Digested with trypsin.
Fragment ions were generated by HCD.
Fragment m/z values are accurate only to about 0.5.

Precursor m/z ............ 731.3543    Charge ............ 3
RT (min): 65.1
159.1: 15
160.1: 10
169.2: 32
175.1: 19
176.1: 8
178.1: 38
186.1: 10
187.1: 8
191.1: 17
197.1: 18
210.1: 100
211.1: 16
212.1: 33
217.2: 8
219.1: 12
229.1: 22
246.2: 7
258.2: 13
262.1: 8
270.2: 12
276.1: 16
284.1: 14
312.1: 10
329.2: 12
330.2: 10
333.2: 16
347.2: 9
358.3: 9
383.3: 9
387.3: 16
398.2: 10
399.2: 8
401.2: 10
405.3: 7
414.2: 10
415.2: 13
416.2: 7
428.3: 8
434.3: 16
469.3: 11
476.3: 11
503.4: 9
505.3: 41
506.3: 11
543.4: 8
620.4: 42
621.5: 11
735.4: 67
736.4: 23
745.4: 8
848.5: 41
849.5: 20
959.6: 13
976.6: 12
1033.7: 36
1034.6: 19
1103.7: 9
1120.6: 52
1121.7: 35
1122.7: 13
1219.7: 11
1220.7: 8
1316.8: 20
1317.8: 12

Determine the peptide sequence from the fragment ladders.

Converting the precursor at m/z 731.3543 (3+) to neutral mass gives 2191.041 Da.

y fragments, read from the C-terminus, starting with one water and one proton (19.018):
y1 175.1: +156.1 = R
y2 246.2: +71.1 = A
y3 333.2: +87.0 = S
y4 434.3: +101.1 = T
y5 505.3: +71.0 = A
y6 620.4: +115.1 = D
y7 735.4: +115.0 = D
y8 848.5: +113.1 = L/I
y9 976.6: +128.1 = K/Q
y10 1033.7: +57.1 = G
y11 1120.6: +86.9 = S
y12 1219.7: +99.1 = V
y13 1316.8: +97.1 = P
Step from the final y ion to the whole peptide (MH+): 875.2 = a stretch of undetermined residues

b series, reading in from the N-terminus, initial value a proton (1.007):
b2 219.1: +218.1 = a gap consistent with A + F, or A + M(+15.99), or M + S
b3 347.2: +128.1 = K/Q
b4 476.3: +129.1 = E

The complement of y 1316.8 lies 400.0 from b 476.3: a stretch of undetermined residues

Partial sequence: [gap 218.1](K/Q)E[gap 400.0]PVSG(K/Q)LDDATSAR. I and L are not distinguished.

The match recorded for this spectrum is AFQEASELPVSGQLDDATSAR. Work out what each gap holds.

AF weighs 218.106, for the gap of 218.1.
ASEL weighs 400.196, for the gap of 400.0.
Total: 2191.039 Da calculated, 2191.041 Da from the precursor.

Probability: 0.99
Assigned peaks: 175.1 is y1, 191.1 is a2, 219.1 is b2, 246.2 is y2, 329.2 is b3-H2O, 333.2 is y3, 347.2 is b3, 434.3 is y4, 476.3 is b4, 505.3 is y5, 506.3 is y5 M+1, 620.4 is y6, 621.5 is y6 M+1, 735.4 is y7, 736.4 is y7 M+1, 745.4 is b7-H2O, 848.5 is y8, 849.5 is y8 M+1, 976.6 is y9, 1033.7 is y10, 1034.6 is y10 M+1, 1120.6 is y11, 1121.7 is y11 M+1, 1219.7 is y12, 1220.7 is y12 M+1, 1316.8 is y13, 1317.8 is y13 M+1